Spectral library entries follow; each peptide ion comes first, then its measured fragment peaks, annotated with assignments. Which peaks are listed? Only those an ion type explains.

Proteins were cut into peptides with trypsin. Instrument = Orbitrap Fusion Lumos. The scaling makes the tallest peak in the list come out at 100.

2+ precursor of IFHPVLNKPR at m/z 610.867
* 120.08  5 "immonium F"
* 175.12  4 "y1+"
* 233.16  2 "a2+"
* 272.17  2 "y2+"
* 380.21  4 "b3-H2O+"
* 398.22  17 "b3+"
* 466.28  5 "b8-H2O++"
* 514.31  2 "y4+"
* 627.39  6 "y5+"
* 726.46  6 "y6+"
* 806.49  4 "y7-NH3+"
* 823.51  100 "y7+"
* 960.57  21 "y8+"
Match confidence: 0.99

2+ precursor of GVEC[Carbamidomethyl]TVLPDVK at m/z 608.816
* 129.10  55 "a2+"
* 130.09  6 "y1-NH3+"
* 133.04  5 "immonium C(cam)"
* 147.11  16 "y1+"
* 157.10  26 "b2+"
* 246.18  38 "y2+"
* 258.15  4 "a3+"
* 286.14  7 "b3+"
* 312.16  15 "internal PDV"
* 326.17  5 "internal LPD"
* 343.14  7 "internal C[Carbamidomethyl]TV-H2O"
* 361.15  9 "internal C[Carbamidomethyl]TV"
* 361.21  6 "y3+"
* 425.24  6 "internal VLPD"
* 458.26  100 "y4+"
* 571.35  42 "y5+"
* 670.41  22 "y6+"
* 771.46  38 "y7+"
* 931.49  24 "y8+"
* 1060.54  14 "y9+"
Match confidence: 0.99

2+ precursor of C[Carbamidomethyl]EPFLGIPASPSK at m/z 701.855
* 129.10  3 "y1-H2O+"
* 133.04  5 "a1+"
* 147.11  3 "y1+"
* 169.10  2 "internal PA"
* 185.09  3 "internal SP"
* 217.13  25 "internal PF-CO"
* 234.14  4 "y2+"
* 238.12  2 "internal PAS-H2O"
* 245.13  23 "internal PF"
* 256.13  6 "internal PAS"
* 261.16  2 "internal FL"
* 262.09  31 "a2+"
* 272.07  3 "b2-H2O+"
* 290.08  19 "b2+"
* 313.19  4 "y3-H2O+"
* 318.18  2 "internal FLG"
* 331.20  31 "y3+"
* 358.21  8 "internal PFL"
* 387.13  4 "b3+"
* 400.22  4 "y4-H2O+"
* 415.23  17 "internal PFLG"
* 418.23  15 "y4+"
* 440.21  2 "internal PASPS"
* 489.27  2 "y5+"
* 506.21  2 "a4+"
* 528.32  8 "internal PFLGI"
* 534.20  2 "b4+"
* 568.31  10 "y6-H2O+"
* 586.32  100 "y6+"
* 699.41  6 "y7+"
* 738.42  2 "y8-H2O+"
* 756.43  34 "y8+"
* 869.51  31 "y9+"
* 1016.58  16 "y10+"
* 1113.64  45 "y11+"
Match confidence: 0.99